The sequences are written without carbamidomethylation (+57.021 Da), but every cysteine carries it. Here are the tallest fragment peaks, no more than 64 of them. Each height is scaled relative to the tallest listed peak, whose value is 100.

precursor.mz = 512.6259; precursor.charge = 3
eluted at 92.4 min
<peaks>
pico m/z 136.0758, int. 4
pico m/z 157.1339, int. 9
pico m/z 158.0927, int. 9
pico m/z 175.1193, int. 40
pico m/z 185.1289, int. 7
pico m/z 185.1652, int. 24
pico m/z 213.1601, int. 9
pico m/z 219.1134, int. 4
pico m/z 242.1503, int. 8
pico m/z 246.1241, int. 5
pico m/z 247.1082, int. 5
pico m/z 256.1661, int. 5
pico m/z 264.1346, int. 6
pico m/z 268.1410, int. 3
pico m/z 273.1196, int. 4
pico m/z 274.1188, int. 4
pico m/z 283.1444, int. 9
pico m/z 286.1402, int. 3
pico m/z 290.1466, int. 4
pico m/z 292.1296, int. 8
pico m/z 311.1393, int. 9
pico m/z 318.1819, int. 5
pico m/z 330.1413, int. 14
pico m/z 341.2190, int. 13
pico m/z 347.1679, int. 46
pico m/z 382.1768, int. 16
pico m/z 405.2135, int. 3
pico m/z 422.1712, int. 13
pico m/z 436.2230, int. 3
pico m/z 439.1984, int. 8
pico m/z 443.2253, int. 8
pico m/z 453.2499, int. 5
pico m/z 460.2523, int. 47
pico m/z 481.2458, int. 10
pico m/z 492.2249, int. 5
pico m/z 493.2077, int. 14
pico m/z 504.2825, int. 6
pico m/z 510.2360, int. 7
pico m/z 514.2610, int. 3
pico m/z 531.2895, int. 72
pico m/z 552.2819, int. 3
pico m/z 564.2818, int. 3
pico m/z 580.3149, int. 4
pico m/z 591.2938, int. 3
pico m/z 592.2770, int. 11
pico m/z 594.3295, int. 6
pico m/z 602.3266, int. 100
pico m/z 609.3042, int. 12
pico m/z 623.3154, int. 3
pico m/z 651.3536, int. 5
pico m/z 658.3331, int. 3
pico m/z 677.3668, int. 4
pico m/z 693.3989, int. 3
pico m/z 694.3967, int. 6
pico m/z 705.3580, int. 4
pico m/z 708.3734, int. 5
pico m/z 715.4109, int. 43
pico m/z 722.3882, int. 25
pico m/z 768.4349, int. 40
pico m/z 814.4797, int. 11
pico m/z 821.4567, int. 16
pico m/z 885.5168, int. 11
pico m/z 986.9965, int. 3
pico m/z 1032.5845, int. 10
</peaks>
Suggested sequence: VIQYFAVIAAIGDR
Probability correct: 99%
Elemental formula: C72H114N18O19
Monoisotopic mass: 1534.8508 Da
Backbone bonds with an ion: 12 of 13
Source protein: Myosin-7 (Myh7, Q91Z83)
Organism: Mus musculus
Precursor neutral mass: 1534.856 Da
Stretches of unproven order: V1-I2
Matched peaks: 136.0758: imm Y, 157.1339: internal IA-CO, 158.0927: y_1-NH3, 175.1193: y_1, 185.1289: internal IA, 185.1652: a_2, 213.1601: b_2, 219.1134: internal FA, 242.1503: internal IQ, 256.1661: internal IAA, 264.1346: internal QY-CO, 273.1196: y_2-NH3, 283.1444: internal YF-CO, 286.1402: internal IGD, 290.1466: y_2, 292.1296: internal QY, 311.1393: internal YF, 318.1819: internal FAV, 330.1413: y_3-NH3, 341.2190: b_3, 347.1679: y_3, 382.1768: internal YFA, 405.2135: internal IQY, 439.1984: internal QYF, 443.2253: y_4-NH3, 460.2523: y_4, 481.2458: internal YFAV, 504.2825: b_4, 510.2360: internal QYFA, 514.2610: y_5-NH3, 531.2895: y_5, 552.2819: internal IQYF, 602.3266: y_6, 651.3536: b_5, 694.3967: a_6, 705.3580: b_6-NH3, 715.4109: y_7, 722.3882: b_6, 768.4349: prec 2+, 814.4797: y_8, 821.4567: b_7, 885.5168: y_9, 1032.5845: y_10

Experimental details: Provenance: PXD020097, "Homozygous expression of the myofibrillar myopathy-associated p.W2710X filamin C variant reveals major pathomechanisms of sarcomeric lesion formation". Derived from Mus musculus. Sample conditions: material: soleus muscle fiber sarcoplasm, laser-microdissected; extract: tryptic digest. The protein sample was treated with trypsin for digestion. The peptides were measured on Q Exactive.